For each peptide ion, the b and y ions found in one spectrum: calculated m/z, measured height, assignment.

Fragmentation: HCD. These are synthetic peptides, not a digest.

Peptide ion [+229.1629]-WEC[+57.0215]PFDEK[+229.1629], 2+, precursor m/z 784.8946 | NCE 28
* 376.276 (I=28) y1
* 416.250 (I=36) b1
* 432.737 (I=1) y5²⁺
* 505.318 (I=100) y2
* 512.752 (I=2) y6²⁺
* 545.292 (I=47) b2
* 620.345 (I=9) y3
* 705.323 (I=36) b3
* 767.414 (I=4) y4
* 802.376 (I=1) b4
* 864.466 (I=37) y5
* 949.444 (I=3) b5
* 1024.497 (I=22) y6
* 1064.471 (I=42) b6
* 1153.540 (I=14) y7
* 1193.513 (I=6) b7

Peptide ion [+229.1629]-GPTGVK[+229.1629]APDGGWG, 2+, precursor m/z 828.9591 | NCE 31
* 287.192 (I=5) b1
* 485.292 (I=1) b3
* 499.824 (I=6) b6²⁺
* 535.342 (I=13) b7²⁺
* 542.314 (I=2) b4
* 583.869 (I=2) b8²⁺
* 588.241 (I=10) y6
* 641.382 (I=100) b5
* 659.278 (I=2) y7
* 669.893 (I=4) b10²⁺
* 685.867 (I=1) y12²⁺
* 698.403 (I=5) b11²⁺
* 791.443 (I=5) b12²⁺
* 998.640 (I=3) b6
* 1016.536 (I=2) y8
* 1069.677 (I=4) b7
* 1172.626 (I=1) y10
* 1370.727 (I=1) y12

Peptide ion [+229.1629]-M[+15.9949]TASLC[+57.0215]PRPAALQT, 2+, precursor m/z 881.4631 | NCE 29
* 248.124 (I=17) y2
* 377.206 (I=63) b1
* 478.253 (I=19) b2
* 549.290 (I=36) b3
* 581.799 (I=12) b8²⁺
* 600.335 (I=33) y6
* 636.322 (I=23) b4
* 665.844 (I=12) b10²⁺
* 749.406 (I=23) b5
* 757.905 (I=16) b12²⁺
* 821.934 (I=41) b13²⁺
* 853.489 (I=72) y8
* 909.437 (I=37) b6
* 1013.520 (I=36) y9
* 1126.604 (I=22) y10
* 1213.636 (I=39) y11
* 1284.673 (I=100) y12
* 1385.721 (I=59) y13

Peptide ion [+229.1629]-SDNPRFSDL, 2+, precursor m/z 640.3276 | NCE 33
* 132.102 (I=2) y1
* 247.129 (I=4) y2
* 317.202 (I=3) b1
* 334.161 (I=2) y3
* 400.217 (I=13) b5²⁺
* 432.229 (I=37) b2
* 473.751 (I=2) b6²⁺
* 481.229 (I=1) y4
* 517.267 (I=4) b7²⁺
* 546.272 (I=21) b3
* 574.780 (I=100) b8²⁺
* 643.325 (I=1) b4
* 734.383 (I=7) y6
* 848.426 (I=22) y7
* 963.453 (I=2) y8

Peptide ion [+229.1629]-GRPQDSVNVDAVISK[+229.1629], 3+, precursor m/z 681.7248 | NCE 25
* 376.276 (I=17) y1
* 392.219 (I=33) b5²⁺
* 463.308 (I=67) y2
* 542.291 (I=17) b8²⁺
* 576.392 (I=67) y3
* 591.825 (I=33) b9²⁺
* 649.339 (I=100) b10²⁺
* 675.460 (I=17) y4
* 684.857 (I=67) b11²⁺
* 734.391 (I=100) b12²⁺
* 746.497 (I=33) y5
* 790.933 (I=33) b13²⁺
* 861.524 (I=17) y6

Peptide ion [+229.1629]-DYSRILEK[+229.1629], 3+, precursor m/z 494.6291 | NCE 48
* 253.163 (I=4) y2²⁺
* 345.197 (I=100) b1
* 376.200 (I=26) b4²⁺
* 376.276 (I=60) y1
* 432.742 (I=6) b5²⁺
* 444.297 (I=2) y5²⁺
* 487.813 (I=3) y6²⁺
* 489.285 (I=3) b6²⁺
* 505.318 (I=54) y2
* 508.260 (I=53) b2
* 553.806 (I=4) b7²⁺
* 569.345 (I=10) y7²⁺
* 595.292 (I=28) b3
* 618.402 (I=35) y3
* 731.486 (I=11) y4